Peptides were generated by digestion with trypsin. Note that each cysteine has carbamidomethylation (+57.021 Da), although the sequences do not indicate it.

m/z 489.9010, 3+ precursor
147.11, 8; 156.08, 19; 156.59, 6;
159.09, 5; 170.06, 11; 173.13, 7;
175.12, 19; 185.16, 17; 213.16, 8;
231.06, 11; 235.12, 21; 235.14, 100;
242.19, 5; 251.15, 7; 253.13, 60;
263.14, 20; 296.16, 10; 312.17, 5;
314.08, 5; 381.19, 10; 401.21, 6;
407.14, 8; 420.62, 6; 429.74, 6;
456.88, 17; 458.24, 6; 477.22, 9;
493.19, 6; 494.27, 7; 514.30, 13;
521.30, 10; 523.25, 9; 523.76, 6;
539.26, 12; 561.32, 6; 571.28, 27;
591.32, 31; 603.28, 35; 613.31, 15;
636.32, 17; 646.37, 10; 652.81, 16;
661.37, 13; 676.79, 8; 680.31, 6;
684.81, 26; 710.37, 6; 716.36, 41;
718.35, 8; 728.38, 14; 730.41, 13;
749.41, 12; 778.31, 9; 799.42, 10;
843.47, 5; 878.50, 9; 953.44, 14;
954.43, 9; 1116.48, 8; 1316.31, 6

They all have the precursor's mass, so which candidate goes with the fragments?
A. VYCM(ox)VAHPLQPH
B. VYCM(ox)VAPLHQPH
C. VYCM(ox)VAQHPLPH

Final answer: A, VYCM(ox)VAHPLQPH. How many b and y ions does each candidate match? 11 for A, 8 for B and 7 for C.

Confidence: 0.99
Labelled peaks:
156.08 y1
235.12 y2-H2O
235.14 a2
253.13 y2
263.14 b2
296.16 y5²⁺
381.19 y3
407.14 internal CM(ox)V
456.88 y11³⁺
494.27 y4
571.28 y10-CH4SO²⁺
591.32 y5
603.28 y10²⁺
652.81 y11-CH4SO²⁺
684.81 y11²⁺
728.38 y6
799.42 y7